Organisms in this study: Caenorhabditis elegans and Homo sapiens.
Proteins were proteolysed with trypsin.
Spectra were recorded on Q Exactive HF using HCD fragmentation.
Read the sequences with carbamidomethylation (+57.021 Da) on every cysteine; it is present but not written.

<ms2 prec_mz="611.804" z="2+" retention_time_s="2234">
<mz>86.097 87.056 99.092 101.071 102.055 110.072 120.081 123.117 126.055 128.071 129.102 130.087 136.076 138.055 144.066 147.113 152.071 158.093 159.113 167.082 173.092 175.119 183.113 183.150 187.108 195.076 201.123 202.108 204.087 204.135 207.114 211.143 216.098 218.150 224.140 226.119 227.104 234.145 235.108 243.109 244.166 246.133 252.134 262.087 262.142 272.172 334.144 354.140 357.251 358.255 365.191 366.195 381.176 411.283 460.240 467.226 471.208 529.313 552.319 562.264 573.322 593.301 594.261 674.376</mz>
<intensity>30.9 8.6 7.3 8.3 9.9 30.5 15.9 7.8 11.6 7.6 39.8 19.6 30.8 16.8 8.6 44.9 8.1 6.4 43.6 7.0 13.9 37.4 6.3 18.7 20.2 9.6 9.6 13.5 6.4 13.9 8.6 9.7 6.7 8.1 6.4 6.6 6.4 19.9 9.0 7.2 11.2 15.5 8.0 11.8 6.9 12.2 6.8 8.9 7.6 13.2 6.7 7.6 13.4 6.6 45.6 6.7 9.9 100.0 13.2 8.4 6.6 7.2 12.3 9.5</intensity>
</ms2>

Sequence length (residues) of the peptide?
Peptide length = 11 residues.

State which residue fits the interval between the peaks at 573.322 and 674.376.
Between the peaks lies a gap of 101.054, matching threonine (T), for which the residue mass is 101.048.

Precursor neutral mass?
1221.593 Da, the result of (m/z minus 1.00728) times 2.

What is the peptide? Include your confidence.
SVM[+15.9949]NTTLPESK [secure]

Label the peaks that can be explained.
147.113 -> y1 | 234.145 -> y2 | 460.240 -> y4 | 573.322 -> y5 | 674.376 -> y6 | 187.108 -> b2 | 334.144 -> b3 | 129.102 -> y1-H2O | 130.087 -> y1-NH3 | 159.113 -> a2 | 86.097 -> immonium L/I | 87.056 -> immonium N | 102.055 -> immonium E

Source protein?
Probable phospholipid-transporting ATPase tat-5 (tat-5, G5EBH1, Caenorhabditis elegans), residues 333 to 343.